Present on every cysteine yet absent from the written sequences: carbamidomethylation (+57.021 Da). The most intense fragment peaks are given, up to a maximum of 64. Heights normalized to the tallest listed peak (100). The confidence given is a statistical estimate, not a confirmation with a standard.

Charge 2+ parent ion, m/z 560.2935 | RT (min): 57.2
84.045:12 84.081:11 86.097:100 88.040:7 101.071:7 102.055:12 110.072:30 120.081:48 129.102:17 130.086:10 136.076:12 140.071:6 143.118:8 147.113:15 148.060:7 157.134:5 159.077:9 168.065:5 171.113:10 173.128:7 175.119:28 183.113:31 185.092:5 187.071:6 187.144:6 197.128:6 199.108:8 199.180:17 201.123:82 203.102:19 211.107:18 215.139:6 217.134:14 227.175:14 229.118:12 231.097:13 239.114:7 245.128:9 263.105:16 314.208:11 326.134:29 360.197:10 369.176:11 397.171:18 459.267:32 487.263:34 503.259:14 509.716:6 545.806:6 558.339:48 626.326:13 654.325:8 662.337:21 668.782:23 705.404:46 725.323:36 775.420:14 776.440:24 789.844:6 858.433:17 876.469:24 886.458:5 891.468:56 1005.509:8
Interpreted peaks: 84.05 imm. E-18 | 88.04 imm. D | 102.06 a1 | 120.08 imm. F | 143.12 internal-AV-28 | 159.08 internal-DA-28 | 171.11 internal-AV | 175.12 y1 | 187.07 internal-DA | 201.12 a2 | 211.11 b2-18 | 229.12 b2 | 326.13 b3-18 | 397.17 b4-18 | 459.27 y4 | 487.26 y9-17^2 | 558.34 y5 | 705.40 y6 | 776.44 y7 | 891.47 y8
Ranking:
1. EVDAFVNAVR 99%
Modifications: none | Theoretical neutral mass: 1118.5720 Da | Residues the ladder does not order: E1-V2, N7-V9

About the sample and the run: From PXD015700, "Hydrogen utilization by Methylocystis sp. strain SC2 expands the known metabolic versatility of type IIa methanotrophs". Biological source: Methylocystis hydrogenophila. Conditions of this sample: strain: SC2; material: cells. The enzyme used for digestion was trypsin. Source instrument: Q Exactive.